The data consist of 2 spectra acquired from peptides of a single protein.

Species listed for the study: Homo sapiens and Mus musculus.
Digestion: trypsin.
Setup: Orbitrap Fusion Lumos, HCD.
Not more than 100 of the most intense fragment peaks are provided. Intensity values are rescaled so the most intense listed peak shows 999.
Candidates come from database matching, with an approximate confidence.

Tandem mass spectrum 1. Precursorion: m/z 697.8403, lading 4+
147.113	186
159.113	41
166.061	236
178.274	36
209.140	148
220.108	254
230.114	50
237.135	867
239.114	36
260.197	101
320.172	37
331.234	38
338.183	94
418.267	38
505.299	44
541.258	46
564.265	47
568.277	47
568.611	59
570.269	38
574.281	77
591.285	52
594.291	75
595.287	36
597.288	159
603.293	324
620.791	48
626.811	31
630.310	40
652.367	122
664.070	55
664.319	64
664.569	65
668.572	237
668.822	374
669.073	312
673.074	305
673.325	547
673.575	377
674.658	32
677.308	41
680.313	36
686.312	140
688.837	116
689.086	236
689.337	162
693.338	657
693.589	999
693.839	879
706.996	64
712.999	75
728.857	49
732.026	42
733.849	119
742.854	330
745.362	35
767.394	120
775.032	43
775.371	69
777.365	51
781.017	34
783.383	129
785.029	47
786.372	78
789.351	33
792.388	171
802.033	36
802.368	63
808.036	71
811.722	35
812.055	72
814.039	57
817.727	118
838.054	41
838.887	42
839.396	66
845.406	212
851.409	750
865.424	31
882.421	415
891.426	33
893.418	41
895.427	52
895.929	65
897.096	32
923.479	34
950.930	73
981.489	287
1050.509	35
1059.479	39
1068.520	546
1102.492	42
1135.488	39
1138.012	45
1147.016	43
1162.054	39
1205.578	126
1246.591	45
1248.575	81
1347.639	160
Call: VHTQELC[Carbamidomethyl]SREMIVHSVDDFSSALK, probability 99%
Labelled peaks:
ion	m/z
y1	147.113
a2	209.140
int. TQ	230.114
b2	237.135
int. HT	239.114
y2	260.197
b3-H2O	320.172
y3	331.234
b3	338.183
y4	418.267
y5	505.299
b14(3+)	574.281
y11-H2O(2+)	594.291
b5	595.287
y11(2+)	603.293
b10(2+)	620.791
y6	652.367
y23(4+)	673.074
y23(4+) iso1	673.325
y23(4+) iso2	673.575
b17(3+)	674.658
b11-H2O(2+)	677.308
b11(2+)	686.312
parent-H2O(4+)	693.338
parent-NH3(4+)	693.589
parent-NH3(4+) iso1	693.839
b18(3+)	712.999
y19(3+)	732.026
b12-H2O(2+)	733.849
b12(2+)	742.854
y7	767.394
b13-H2O(2+)	783.383
b13(2+)	792.388
y21(3+)	817.727
y22(3+)	851.409
y8	882.421
b15-H2O(2+)	895.427
b15-H2O(2+) iso1	895.929
y23(3+)	897.096
y9	981.489
y10-H2O	1050.509
y10	1068.520
y20(2+)	1162.054
y11	1205.578

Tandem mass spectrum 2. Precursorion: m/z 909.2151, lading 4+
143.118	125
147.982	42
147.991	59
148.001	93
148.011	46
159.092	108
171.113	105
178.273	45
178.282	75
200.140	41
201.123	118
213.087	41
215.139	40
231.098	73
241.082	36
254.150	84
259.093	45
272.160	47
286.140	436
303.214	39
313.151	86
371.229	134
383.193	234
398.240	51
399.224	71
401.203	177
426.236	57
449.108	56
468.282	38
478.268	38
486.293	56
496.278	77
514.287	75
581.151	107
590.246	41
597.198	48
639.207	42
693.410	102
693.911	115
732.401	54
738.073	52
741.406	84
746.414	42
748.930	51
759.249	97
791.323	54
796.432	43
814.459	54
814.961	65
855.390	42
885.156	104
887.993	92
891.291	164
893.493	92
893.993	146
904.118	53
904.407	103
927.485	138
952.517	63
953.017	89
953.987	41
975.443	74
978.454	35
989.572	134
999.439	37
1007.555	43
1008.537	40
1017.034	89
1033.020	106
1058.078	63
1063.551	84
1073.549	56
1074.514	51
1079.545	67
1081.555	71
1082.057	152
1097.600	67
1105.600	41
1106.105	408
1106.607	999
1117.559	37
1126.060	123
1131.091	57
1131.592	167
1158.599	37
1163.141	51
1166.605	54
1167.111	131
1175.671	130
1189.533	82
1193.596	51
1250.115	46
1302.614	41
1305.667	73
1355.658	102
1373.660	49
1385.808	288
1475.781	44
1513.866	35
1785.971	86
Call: AVDIPSFEESNIAVEEEFNQPLSVSNSSLVVRK, probability 99%
Labelled peaks:
ion	m/z
a2	143.118
b2	171.113
b3	286.140
y2	303.214
a4	371.229
int. NIAV	398.240
b4	399.224
int. QPLS	426.236
a5	468.282
b5-H2O	478.268
b5	496.278
int. PSFEE	590.246
y13(2+)	693.410
y13(2+) iso1	693.911
y14-NH3(2+)	748.930
y15(2+)	814.459
y15(2+) iso1	814.961
y16(2+)	887.993
y17(2+)	952.517
y17(2+) iso1	953.017
y9	989.572
y18(2+)	1017.034
y19(2+)	1081.555
y19(2+) iso1	1082.057
y20(2+)	1131.091
y21(2+)	1166.605
y21(2+) iso1	1167.111
y11	1175.671
b11	1189.533
b12	1302.614
b13-H2O	1355.658
b13	1373.660
y13	1385.808
y14	1513.866

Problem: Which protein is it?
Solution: SCL-interrupting locus protein (STIL, Q15468, Homo sapiens).

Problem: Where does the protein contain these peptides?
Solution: VHTQELCSREMIVHSVDDFSSALK (128-151), AVDIPSFEESNIAVEEEFNQPLSVSNSSLVVRK (847-879).

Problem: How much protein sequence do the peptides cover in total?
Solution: Coverage = 57/1287 residues = 4%.